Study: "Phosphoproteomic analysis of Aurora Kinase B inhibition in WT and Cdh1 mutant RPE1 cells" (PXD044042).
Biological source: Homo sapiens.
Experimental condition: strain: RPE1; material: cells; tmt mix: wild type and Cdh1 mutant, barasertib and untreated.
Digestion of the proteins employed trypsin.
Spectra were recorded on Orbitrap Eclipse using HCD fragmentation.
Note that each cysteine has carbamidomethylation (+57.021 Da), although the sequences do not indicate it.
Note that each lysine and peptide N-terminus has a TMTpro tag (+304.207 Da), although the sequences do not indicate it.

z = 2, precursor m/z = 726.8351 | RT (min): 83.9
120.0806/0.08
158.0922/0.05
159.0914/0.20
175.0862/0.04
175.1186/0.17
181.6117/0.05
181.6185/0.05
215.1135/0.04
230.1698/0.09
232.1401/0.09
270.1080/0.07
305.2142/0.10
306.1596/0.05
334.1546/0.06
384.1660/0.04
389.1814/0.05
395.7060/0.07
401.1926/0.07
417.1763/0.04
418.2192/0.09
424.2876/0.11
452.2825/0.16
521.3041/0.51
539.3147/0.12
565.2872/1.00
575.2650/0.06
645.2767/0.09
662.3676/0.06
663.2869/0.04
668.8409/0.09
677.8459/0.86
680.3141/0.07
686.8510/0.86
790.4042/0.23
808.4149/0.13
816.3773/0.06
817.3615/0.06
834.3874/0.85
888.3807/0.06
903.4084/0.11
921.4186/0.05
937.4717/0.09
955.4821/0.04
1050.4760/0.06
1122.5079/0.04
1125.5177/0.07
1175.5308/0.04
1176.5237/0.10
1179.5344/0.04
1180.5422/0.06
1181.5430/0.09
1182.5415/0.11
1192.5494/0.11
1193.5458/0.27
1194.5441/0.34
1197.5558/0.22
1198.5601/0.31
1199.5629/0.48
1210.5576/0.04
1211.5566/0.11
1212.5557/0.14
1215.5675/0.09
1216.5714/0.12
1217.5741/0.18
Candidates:
1. FS(ph)PGDFWGR (99%)
PTMs: phosphorylation on S2 | Molecular formula: C59[13C]7H91N14[15N]2O19P | Precursor mass error: -0.2 ppm | Share of listed intensity explained: 52% | Backbone bonds with an ion: 7 of 8 | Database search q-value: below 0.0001 | Protein match: Ribosomal protein S6 kinase beta-1 (RPS6KB1, P23443) | Organism: Homo sapiens | Measured neutral mass: 1451.656 Da | Order not fixed by the main ion series: P3-G4
Marked peaks: {"175.1186": "y1", "232.1401": "y2", "418.2192": "y3", "565.2872": "y4", "680.3141": "y5", "834.3874": "y7", "452.2825": "b1", "888.3807": "b5", "158.0922": "y1-NH3", "215.1135": "y2-NH3", "401.1926": "y3-NH3", "663.2869": "y5-NH3", "816.3773": "y7-H2O", "817.3615": "y7-NH3", "903.4084": "y8-H3PO4", "521.3041": "b2-H3PO4", "790.4042": "b5-H3PO4", "937.4717": "b6-H3PO4", "424.2876": "a1", "677.8459": "parent-H3PO4++", "270.1080": "internal PGD", "306.1596": "internal FW-CO", "334.1546": "internal FW", "417.1763": "internal PGDF", "120.0806": "imm. F", "159.0914": "imm. W", "305.2142": "tag ion"}